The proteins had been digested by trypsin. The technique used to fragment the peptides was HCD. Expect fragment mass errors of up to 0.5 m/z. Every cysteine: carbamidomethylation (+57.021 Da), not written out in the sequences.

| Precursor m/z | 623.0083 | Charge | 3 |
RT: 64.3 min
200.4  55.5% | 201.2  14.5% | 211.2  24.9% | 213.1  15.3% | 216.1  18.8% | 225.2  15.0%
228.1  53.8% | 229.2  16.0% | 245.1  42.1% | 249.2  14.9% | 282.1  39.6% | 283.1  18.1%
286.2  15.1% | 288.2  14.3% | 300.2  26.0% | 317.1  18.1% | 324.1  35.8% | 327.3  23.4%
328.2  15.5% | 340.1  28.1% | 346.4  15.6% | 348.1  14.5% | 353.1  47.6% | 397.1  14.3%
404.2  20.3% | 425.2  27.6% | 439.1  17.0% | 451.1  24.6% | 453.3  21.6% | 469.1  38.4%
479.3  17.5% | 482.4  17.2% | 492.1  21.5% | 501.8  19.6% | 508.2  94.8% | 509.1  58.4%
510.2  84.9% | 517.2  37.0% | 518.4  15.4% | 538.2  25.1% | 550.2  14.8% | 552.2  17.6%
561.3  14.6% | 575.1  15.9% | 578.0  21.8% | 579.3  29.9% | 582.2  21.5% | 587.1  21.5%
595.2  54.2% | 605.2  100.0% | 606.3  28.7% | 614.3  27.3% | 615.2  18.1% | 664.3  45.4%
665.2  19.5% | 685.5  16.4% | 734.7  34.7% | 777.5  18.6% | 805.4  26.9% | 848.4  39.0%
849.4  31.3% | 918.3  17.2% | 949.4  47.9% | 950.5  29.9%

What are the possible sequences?
NIVNSYNITNILGYLR [very strong, 99%]

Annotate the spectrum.
* 288.2 = y2
* 451.1 = y3
* 508.2 = y4
* 734.7 = y6
* 848.4 = y7
* 949.4 = y8
* 228.1 = b2
* 327.3 = b3
* 805.4 = b7
* 918.3 = b8
* 510.2 = b9^2+
* 950.5 = y8 isotope

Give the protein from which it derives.
Resolvase homolog YokA (yokA, O32006), residues 5 to 20.

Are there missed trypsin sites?
The peptide contains none.

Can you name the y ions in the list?
y2, y3, y4, y6, y7 and y8.

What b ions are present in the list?
b2, b3, b7, b8 and b9.